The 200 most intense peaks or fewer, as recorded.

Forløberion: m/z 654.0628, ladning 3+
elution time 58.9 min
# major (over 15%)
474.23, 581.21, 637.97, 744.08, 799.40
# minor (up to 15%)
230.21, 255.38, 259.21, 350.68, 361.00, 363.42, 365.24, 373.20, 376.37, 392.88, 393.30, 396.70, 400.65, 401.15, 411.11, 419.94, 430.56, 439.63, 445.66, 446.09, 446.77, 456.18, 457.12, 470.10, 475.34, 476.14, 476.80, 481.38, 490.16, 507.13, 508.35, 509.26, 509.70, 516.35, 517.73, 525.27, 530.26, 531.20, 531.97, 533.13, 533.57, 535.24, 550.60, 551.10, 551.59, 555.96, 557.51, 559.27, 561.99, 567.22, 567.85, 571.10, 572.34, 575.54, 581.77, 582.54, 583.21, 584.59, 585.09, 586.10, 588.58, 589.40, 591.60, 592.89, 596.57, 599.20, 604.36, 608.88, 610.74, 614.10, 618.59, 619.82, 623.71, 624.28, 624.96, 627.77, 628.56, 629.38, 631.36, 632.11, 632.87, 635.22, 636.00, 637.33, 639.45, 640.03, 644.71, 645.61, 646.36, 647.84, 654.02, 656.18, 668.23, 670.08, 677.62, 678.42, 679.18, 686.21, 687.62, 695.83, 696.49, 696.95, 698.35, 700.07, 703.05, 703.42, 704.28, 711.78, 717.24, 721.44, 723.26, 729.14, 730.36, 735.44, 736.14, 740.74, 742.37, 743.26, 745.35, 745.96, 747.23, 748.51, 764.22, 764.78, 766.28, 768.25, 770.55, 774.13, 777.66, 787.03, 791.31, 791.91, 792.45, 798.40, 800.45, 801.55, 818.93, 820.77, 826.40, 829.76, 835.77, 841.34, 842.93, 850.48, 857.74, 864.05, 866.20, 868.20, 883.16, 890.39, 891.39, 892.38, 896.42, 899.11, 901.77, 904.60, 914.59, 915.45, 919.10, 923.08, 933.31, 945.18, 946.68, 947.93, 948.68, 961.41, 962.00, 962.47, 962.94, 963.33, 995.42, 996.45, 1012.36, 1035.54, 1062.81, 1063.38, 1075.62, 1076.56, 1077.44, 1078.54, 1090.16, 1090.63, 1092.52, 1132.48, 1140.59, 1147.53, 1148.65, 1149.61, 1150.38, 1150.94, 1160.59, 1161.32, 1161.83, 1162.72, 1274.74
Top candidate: [TMT6plex]-K[TMT6plex]ITFNVIPDPTTR (almost certain, 99%)
PTMs: a TMT 6/10/11-plex tag on the N-terminus and a TMT 6/10/11-plex tag on K1 | Molecular formula: C84[13C]8H152N20[15N]2O24 | Theoretical neutral mass: 1959.1559 Da | Precursor error: +5.4 ppm | Matched intensity: 58% | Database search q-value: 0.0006 | Source protein: Nickel-binding periplasmic protein (nikA, P33590) | Location: 215-227 | Organism: Escherichia coli | Neutral mass: 1959.167 Da | Order not fixed by the main ion series: I2-N5, P8-D9, T11-R13
Annotated peaks:
474.23	y_4
686.21	y_6
799.40	y_7
687.62	y_12^2+
531.97	b_5^2+
581.21	b_6^2+
637.97	b_7^2+
744.08	b_9^2+
792.45	b_10^2+
456.18	y_4-H2O
475.34	y_4 isotope
800.45	y_7 isotope

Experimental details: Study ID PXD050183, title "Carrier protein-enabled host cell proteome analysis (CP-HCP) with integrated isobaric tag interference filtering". Taxon: Escherichia coli. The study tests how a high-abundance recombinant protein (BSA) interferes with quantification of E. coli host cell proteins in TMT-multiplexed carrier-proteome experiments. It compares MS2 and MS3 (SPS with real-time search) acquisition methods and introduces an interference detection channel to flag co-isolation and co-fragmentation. The sample: strain: DH5-alpha; material: cell lysate digest; medium: LB broth. enzyme=trypsin. Data were collected with CID fragmentation on Orbitrap Fusion. Expect fragment mass errors of up to 0.5 m/z.